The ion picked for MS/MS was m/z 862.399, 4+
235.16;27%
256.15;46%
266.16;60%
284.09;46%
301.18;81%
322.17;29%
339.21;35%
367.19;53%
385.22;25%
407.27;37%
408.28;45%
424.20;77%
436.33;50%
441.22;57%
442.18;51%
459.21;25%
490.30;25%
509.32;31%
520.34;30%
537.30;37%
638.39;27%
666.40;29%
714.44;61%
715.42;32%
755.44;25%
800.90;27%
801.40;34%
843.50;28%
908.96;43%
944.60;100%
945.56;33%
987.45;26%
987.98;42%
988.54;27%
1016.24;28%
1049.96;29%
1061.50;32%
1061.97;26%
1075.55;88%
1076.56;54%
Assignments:
407.27	y3
520.34	y4
714.44	y6
843.50	y7
944.60	y8
1075.55	y9
800.90	y14²⁺
987.45	y18²⁺
1016.24	y28³⁺
1049.96	y29³⁺
301.18	b2
459.21	b4
322.17	b6²⁺
385.22	b3-NH3
441.22	b4-H2O
715.42	y6 13C
945.56	y8 13C
1076.56	y9 13C
Peptide candidates: {"[Carbamyl]-QETGIAGHPTYQFSANTGPAHYMTEGHLTMR": "tentative, 40%", "none of these": "tentative, 60%"}
Neutral mass: 3445.567 Da

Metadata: Organism of origin: Homo sapiens. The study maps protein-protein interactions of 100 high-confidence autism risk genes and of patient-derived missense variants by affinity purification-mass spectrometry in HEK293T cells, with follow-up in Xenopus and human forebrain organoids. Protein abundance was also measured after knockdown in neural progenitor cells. Sample details: method: Orbitrap Fusion Lumos, label-free. Digested with trypsin. Fragmentation method: HCD. Low-resolution MS/MS; allow 0.5 m/z on fragment masses.